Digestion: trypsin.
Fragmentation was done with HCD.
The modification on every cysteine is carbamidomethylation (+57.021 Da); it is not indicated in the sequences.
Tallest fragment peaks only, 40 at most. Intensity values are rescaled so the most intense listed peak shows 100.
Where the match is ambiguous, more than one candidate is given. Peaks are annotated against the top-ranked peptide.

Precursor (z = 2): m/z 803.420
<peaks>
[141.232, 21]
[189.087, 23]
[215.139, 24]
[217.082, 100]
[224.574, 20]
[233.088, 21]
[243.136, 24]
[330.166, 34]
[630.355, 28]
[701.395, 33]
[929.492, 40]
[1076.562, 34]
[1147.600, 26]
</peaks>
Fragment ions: 630.355 y5, 701.395 y6 +A, 929.492 y8 +EV, 1076.562 y9 +F, 1147.600 y10 +A, 217.082 b2 +SE, 330.166 b3 +L, 189.087 a2, 215.139 internal-EL-CO, 243.136 internal-EL
Shortlist:
1) SELEAFEVALENVR (confidence 90%)
Theoretical neutral mass: 1604.8046 Da
Bonds covered: 7 of 13
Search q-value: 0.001
Precursor neutral mass: 1604.825 Da